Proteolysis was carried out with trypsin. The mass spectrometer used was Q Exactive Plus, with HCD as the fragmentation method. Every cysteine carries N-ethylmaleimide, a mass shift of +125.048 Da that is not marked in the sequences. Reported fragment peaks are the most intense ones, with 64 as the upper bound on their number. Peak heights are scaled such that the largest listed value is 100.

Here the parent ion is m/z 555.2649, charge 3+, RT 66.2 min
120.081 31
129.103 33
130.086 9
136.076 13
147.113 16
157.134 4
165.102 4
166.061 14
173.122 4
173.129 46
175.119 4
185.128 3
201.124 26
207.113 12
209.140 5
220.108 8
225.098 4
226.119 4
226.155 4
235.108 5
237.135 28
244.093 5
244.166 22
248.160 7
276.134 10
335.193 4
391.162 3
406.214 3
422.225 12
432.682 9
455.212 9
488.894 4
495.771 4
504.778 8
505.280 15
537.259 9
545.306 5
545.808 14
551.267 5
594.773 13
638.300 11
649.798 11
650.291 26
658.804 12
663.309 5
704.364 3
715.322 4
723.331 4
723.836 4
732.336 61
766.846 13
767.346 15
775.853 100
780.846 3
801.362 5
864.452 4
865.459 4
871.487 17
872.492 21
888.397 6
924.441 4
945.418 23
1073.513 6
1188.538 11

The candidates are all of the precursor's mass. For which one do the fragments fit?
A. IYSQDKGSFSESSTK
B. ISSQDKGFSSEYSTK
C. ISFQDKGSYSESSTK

Selected: C, ISFQDKGSYSESSTK. b and y ions matched: 8 for A, 7 for B and 18 for C.

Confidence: very high, 99%
Annotated peaks: {"immonium F": 120.081, "y1-18": 129.103, "y1-17": 130.086, "immonium Y": 136.076, "y1": 147.113, "a2": 173.129, "b2": 201.124, "int. SF-28": 207.113, "int. SF": 235.108, "int. QD": 244.093, "y2": 248.160, "y5^2+": 276.134, "y3": 335.193, "int. FQD": 391.162, "y4": 422.225, "y10^2+": 537.259, "y5": 551.267, "y11^2+": 594.773, "y6": 638.300, "y12-18^2+": 649.798, "y12-17^2+": 650.291, "y12^2+": 658.804, "y13-18^2+": 723.331, "y13-18^2+ M+1": 723.836, "y13^2+": 732.336, "y14-18^2+": 766.846, "y14-17^2+": 767.346, "y14^2+": 775.853, "y7": 801.362, "y8": 888.397, "y9": 945.418, "y10": 1073.513, "y11": 1188.538}